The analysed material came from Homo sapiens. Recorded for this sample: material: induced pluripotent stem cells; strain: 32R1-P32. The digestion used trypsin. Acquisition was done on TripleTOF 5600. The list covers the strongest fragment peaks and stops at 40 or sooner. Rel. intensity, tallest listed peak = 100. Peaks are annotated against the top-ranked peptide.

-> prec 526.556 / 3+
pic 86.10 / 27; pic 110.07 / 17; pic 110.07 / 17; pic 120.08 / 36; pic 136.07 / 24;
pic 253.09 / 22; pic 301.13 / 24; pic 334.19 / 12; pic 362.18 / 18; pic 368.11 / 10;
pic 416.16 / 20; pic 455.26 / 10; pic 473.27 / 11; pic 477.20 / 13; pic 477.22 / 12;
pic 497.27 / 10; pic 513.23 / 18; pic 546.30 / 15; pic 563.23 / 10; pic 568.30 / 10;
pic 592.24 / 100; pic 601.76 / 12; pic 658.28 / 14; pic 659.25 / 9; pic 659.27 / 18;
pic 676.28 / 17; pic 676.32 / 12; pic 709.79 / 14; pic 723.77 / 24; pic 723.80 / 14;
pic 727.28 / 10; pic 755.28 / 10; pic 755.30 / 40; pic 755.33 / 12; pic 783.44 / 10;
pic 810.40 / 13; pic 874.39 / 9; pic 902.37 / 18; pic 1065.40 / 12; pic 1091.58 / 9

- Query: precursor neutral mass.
  1576.646 Da, where the mass equals 3 times (m/z − 1.00728).

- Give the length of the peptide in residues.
  12 amino acid residues.

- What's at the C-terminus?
  It is leucine or isoleucine (L/I).

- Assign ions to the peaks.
  * 513.23 = y4
* 362.18 = b3
* 477.20 = b4
* 592.24 = b5
* 755.30 = b6
* 902.37 = b7
* 601.76 = b9(2+)
* 659.27 = b10(2+)
* 723.77 = b11(2+)
* 658.28 = y5-H2O
* 334.19 = a3
* 253.09 = internal HD
* 301.13 = internal YH
* 416.16 = internal YHD
* 86.10 = imm L/I
* 110.07 = imm H
* 120.08 = imm F
* 136.07 = imm Y

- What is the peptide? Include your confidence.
  - (-17.03)-QLHDDYFYHDEL [0.99]

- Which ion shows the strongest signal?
  m/z 592.24 = b5; the first 5 residues (QLHDD), charge 1+.

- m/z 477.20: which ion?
  The signal at m/z 477.20 corresponds to b4, namely the first 4 residues (QLHD), charge 1+.

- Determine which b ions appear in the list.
  b3, b4, b5, b6, b7, b9, b10 and b11.

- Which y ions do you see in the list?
  y4.